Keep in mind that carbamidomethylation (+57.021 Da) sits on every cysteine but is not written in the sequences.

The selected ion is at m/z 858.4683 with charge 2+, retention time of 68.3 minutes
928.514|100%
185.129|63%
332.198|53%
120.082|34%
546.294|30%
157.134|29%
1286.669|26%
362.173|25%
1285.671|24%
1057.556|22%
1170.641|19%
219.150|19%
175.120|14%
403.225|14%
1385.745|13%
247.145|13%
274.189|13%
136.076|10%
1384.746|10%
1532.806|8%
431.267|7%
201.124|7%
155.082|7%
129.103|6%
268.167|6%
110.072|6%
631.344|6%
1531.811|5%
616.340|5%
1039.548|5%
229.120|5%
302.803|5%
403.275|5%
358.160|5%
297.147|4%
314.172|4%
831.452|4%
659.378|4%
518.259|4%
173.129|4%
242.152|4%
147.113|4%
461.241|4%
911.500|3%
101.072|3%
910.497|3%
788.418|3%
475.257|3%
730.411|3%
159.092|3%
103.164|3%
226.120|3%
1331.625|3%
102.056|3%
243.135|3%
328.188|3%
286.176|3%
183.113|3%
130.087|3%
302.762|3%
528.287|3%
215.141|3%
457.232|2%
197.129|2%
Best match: none found

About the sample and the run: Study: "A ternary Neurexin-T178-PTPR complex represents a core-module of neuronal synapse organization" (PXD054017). The study's record names Mus musculus and Rattus norvegicus. The peptides result from digestion with trypsin. Dissociation method: HCD.